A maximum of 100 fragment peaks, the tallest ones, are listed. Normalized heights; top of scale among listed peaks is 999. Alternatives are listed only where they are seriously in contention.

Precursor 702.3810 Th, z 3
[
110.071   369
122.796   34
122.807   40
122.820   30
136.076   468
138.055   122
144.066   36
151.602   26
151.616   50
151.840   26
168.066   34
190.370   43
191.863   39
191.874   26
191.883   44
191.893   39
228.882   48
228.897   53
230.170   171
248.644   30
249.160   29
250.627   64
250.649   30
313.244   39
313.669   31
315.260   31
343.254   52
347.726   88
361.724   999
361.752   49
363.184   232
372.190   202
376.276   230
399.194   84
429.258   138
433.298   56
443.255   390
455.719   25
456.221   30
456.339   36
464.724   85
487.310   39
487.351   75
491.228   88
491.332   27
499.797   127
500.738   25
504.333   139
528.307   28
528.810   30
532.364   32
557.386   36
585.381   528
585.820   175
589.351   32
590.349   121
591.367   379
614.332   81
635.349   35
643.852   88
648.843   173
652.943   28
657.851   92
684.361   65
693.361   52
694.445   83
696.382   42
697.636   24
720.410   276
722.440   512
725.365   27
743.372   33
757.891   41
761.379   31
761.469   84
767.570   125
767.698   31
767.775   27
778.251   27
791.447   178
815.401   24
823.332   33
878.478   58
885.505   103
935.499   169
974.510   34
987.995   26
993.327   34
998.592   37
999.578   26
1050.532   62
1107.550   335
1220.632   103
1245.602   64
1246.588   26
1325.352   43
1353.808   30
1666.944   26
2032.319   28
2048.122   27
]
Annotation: 376.276 is y1 +K(+229.16), 504.333 is y2 +Q, 591.367 is y3 +S, 720.410 is y4 +E, 791.447 is y5 +A, 878.478 is y6 +S, 935.499 is y7 +G, 1050.532 is y8 +N(+0.98), 1107.550 is y9 +G, 1220.632 is y10 +L, 343.254 is b1 +(+229.16)-I, 456.339 is b2 +I, 585.381 is b3 +E, 722.440 is b4 +H, 361.724 is b4^2, 885.505 is b5 +Y, 443.255 is b5^2, 998.592 is b6 +L, 499.797 is b6^2, 528.307 is b7^2 +G, 585.820 is b8^2 +N(+0.98), 614.332 is b9^2 +G, 657.851 is b10^2 +S, 693.361 is b11^2 +A, 757.891 is b12^2 +E, 487.310 is y2-NH3, 648.843 is b10-H2O^2, 684.361 is b11-H2O^2, 315.260 is a1, 557.386 is a3, 694.445 is a4, 696.382 is precursor-H2O^3, 110.071 is imm. H, 136.076 is imm. Y, 230.170 is whole tag, 528.810 is b7^2 iso1
ID: (+229.16)-IIEHYLGN(+0.98)GSAESQK(+229.16)
Est. probability: 0.99
Mods: a TMT 6/10/11-plex tag on the N-terminus, deamidation on N8 and a TMT 6/10/11-plex tag on K15
Monoisotopic mass: 2104.1206 Da
Intensity explained: 67%
Backbone bonds with an ion: 14 of 14
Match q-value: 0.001
Neutral mass: 2104.121 Da
Residues whose order the peaks leave open: none

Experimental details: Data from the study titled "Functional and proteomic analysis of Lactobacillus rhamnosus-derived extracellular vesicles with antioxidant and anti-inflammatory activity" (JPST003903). This one is from Lacticaseibacillus rhamnosus. For digestion, trypsin was used. Spectra were acquired by HCD fragmentation.